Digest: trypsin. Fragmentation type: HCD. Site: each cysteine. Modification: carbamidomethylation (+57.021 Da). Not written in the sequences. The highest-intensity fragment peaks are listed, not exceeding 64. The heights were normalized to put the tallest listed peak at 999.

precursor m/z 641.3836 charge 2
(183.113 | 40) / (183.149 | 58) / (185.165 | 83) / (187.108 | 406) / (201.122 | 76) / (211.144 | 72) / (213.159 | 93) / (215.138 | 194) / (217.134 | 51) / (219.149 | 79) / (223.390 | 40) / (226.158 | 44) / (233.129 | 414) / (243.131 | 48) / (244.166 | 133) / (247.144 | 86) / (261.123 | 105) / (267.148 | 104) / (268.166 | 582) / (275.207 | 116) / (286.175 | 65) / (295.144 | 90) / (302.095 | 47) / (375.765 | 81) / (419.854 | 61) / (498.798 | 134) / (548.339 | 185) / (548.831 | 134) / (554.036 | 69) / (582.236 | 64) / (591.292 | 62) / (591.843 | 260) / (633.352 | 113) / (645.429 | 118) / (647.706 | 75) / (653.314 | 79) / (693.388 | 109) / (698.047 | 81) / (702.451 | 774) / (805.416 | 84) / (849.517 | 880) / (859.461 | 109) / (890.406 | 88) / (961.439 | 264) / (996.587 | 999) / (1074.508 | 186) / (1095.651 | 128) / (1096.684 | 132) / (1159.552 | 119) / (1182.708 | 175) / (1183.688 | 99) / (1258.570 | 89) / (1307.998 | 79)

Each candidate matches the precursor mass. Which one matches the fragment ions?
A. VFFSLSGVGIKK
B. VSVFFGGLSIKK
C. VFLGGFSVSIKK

Choice B, VSVFFGGLSIKK. Compare the matched b and y ions: 4 for A, 11 for B and 4 for C.

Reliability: 99%
Labelled peaks: int. LS-H2O = 183.113; b2 = 187.108; int. LS = 201.122; int. VF-CO = 219.149; int. VF = 247.144; int. FF-CO = 267.148; b3-H2O = 268.166; y2 = 275.207; b3 = 286.175; int. FF = 295.144; y9++ = 498.798; y10++ = 548.339; y11++ = 591.843; y6 = 645.429; y7 = 702.451; y8 = 849.517; y9 = 996.587; y10 = 1095.651